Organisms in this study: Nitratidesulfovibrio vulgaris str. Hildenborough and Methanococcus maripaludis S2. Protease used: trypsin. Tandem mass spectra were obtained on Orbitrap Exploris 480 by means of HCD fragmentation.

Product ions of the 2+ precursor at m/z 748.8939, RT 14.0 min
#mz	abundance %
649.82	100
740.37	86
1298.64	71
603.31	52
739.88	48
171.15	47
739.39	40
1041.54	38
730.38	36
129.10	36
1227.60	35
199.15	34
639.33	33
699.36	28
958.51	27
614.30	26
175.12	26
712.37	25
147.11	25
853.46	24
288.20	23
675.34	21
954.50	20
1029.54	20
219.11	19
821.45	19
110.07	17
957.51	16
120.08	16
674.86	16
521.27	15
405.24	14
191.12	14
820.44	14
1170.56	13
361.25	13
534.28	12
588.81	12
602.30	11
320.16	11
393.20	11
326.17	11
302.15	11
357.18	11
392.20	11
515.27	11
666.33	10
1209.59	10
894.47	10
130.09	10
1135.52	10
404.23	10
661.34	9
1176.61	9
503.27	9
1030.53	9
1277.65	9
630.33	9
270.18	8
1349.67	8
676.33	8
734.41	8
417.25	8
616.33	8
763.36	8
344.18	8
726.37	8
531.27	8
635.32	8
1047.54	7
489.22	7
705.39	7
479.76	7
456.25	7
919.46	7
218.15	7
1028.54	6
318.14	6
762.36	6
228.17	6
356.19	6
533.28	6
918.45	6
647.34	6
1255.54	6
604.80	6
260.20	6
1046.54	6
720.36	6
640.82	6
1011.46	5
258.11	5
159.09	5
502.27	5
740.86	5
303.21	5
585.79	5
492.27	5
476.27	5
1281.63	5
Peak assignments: y1 +R at 175.12; y2 +I at 288.20; y3 +E at 417.25; y5 +GE at 603.31; y6 +H at 740.37; y7 +I at 853.46; y8 +T at 954.50; y9 +S at 1041.54; y9²⁺ at 521.27; y10²⁺ +E at 585.79; y11 +G at 1227.60; y11²⁺ at 614.30; y12 +A at 1298.64; y12²⁺ at 649.82; y13²⁺ +V at 699.36; b2 +VV at 199.15; b3 +A at 270.18; b5 +GE at 456.25; b9 at 894.47; b12 +GEE at 1209.59; y12-H2O²⁺ at 640.82; a2 at 171.15; precursor-H2O²⁺ at 739.88; AGE internal at 258.11; VAGE internal at 357.18; immonium H at 110.07
What it could be: {"VVAGESTIHGEEIR": "99%"}
Modified residues: none
Intensity explained: 47%
Bond coverage: 12 of 13
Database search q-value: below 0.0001
Organism: Nitratidesulfovibrio vulgaris
Observed mass: 1495.773 Da
Residues the ladder does not order: G10-E11